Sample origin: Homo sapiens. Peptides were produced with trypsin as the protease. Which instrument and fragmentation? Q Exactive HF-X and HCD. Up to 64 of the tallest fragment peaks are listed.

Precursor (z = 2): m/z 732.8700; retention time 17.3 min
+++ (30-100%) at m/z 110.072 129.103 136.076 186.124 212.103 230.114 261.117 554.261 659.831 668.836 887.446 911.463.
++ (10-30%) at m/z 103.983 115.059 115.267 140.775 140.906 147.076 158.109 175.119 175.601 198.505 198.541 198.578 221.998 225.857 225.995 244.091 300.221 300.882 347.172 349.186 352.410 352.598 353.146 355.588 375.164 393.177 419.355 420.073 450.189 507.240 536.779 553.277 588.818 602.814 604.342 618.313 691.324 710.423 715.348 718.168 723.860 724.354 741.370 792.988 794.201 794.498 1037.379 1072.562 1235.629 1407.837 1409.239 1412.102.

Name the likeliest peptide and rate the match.
GATYGKPVHHGVNQ (high)

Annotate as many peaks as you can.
[(147.076, "y1"), (261.117, "y2"), (554.261, "y5"), (691.324, "y6"), (887.446, "y8"), (1072.562, "y10"), (536.779, "y10++"), (1235.629, "y11"), (618.313, "y11++"), (668.836, "y12++"), (230.114, "b3"), (393.177, "b4"), (450.189, "b5"), (911.463, "b9"), (553.277, "b11++"), (602.814, "b12++"), (659.831, "b13++"), (244.091, "y2-NH3"), (212.103, "b3-H2O"), (375.164, "b4-H2O"), (723.860, "prec-H2O++"), (724.354, "prec-NH3++"), (186.124, "internal GK"), (349.186, "internal YGK"), (110.072, "H immonium"), (136.076, "Y immonium")]